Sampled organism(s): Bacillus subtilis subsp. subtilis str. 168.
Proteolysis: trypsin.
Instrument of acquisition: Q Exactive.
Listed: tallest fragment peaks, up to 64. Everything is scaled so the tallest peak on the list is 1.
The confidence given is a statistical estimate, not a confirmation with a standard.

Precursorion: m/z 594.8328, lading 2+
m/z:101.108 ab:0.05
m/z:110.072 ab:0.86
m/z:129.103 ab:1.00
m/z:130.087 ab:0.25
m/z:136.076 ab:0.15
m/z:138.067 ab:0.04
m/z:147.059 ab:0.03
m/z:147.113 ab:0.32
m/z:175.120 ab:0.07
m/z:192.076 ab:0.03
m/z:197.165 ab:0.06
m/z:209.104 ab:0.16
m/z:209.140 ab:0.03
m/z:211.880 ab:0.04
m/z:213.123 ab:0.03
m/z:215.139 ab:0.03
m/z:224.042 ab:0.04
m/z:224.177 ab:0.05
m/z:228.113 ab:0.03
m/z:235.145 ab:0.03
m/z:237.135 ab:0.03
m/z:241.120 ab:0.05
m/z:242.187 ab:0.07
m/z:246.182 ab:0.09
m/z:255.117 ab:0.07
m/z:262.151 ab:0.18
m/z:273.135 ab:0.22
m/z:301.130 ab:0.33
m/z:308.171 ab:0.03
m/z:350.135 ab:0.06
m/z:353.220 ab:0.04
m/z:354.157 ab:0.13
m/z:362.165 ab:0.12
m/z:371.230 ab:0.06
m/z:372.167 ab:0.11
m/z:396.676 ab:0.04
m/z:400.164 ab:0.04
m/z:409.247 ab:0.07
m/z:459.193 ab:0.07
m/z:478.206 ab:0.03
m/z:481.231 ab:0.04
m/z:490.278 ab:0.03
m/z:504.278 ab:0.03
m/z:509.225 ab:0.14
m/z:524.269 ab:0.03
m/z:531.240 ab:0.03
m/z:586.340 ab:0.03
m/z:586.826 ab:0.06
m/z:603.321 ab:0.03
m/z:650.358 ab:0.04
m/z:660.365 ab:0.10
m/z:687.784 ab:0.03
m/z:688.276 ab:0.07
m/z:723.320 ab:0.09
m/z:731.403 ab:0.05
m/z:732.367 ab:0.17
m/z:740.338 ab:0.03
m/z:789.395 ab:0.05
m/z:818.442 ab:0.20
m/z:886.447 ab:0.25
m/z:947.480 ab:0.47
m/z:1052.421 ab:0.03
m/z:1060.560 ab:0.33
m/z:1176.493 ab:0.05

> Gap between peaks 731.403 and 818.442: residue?
The observed gap, 87.039, agrees with the residue mass of serine (S), 87.032.

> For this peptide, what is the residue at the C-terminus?
Arginine, written R.

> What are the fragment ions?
{"y1": 175.120, "y2": 262.151, "y4": 504.278, "y6": 660.365, "y7": 731.403, "y8": 818.442, "y9": 947.480, "y10": 1060.560, "b2": 242.187, "b3": 371.230, "b2-H2O": 224.177, "b3-H2O": 353.220, "a1": 101.108}

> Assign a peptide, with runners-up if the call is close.
KLESAGVIESR
Estimated probability: 99%

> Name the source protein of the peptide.
Global transcriptional regulator CodY (codY, P39779), residues 223 to 233.